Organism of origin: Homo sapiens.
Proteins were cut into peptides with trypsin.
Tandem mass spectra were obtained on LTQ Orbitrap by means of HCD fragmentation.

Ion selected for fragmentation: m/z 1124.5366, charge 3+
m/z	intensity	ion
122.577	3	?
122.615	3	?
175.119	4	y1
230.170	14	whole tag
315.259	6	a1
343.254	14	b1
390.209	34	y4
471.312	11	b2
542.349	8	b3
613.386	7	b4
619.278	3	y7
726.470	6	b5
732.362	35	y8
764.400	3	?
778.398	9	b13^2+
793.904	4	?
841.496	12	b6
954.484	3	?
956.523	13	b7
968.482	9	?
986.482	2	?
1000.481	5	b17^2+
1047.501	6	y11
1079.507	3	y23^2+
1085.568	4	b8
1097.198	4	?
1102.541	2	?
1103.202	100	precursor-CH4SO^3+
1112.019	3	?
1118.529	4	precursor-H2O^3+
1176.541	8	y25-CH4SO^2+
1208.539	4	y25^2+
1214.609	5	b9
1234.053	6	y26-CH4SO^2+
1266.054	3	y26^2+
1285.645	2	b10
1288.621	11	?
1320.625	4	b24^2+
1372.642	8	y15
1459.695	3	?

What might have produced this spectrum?
1. [+229.1629]-LQAALDDEEAGGRPAM[+15.9949]EPGNGSLDLGGDSAGR (confidence 99%)

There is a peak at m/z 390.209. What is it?
Peak m/z 390.209 -> y4: the last 4 residues (SAGR), charge 1+.